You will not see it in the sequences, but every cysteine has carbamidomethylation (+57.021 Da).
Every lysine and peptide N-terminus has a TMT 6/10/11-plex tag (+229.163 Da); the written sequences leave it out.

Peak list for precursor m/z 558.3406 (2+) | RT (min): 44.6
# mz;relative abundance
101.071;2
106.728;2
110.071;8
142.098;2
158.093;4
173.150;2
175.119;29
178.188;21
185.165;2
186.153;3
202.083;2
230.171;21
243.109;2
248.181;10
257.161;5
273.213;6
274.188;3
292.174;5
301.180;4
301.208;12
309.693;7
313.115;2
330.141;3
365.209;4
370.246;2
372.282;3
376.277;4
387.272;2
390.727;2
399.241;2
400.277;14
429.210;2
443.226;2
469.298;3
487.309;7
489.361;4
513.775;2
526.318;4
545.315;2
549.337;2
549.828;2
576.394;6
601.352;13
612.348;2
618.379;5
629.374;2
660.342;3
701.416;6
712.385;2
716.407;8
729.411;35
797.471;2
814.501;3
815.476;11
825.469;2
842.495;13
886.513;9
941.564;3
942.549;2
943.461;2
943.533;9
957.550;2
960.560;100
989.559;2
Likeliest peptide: AVSNQIVR [0.99]
Calculated mass: 1114.6661 Da | Precursor mass error: +0.4 ppm | Explained intensity: 50% | Backbone bonds with an ion: 7 of 7 | Protein: Eosinophil peroxidase (EPX, P11678) | Location: 201-208 | Organism: Homo sapiens | Order not shown by the fragments: none
Marked peaks: {"immonium Q": 101.071, "y1-NH3": 158.093, "y1": 175.119, "internal SN": 202.083, "intact tag": 230.171, "internal NQ": 243.109, "y2-NH3": 257.161, "a1": 273.213, "y2": 274.188, "b1": 301.208, "internal SNQ": 330.141, "y3-NH3": 370.246, "a2": 372.282, "y3": 387.272, "y7-H2O^2+": 399.241, "b2": 400.277, "internal VSNQ": 429.210, "internal SNQI": 443.226, "b3-H2O": 469.298, "b3": 487.309, "parent-H2O^2+": 549.337, "parent-NH3^2+": 549.828, "b4": 601.352, "y5-NH3": 612.348, "y5": 629.374, "a5": 701.416, "b5-NH3": 712.385, "y6": 716.407, "b5": 729.411, "y7-H2O": 797.471, "a6": 814.501, "y7": 815.476, "b6-NH3": 825.469, "b6": 842.495, "b7": 941.564}

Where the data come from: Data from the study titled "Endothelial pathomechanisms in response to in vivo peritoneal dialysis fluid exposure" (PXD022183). Sample species: Homo sapiens. The proteins had been digested by trypsin. Spectra were recorded on Q Exactive using HCD fragmentation.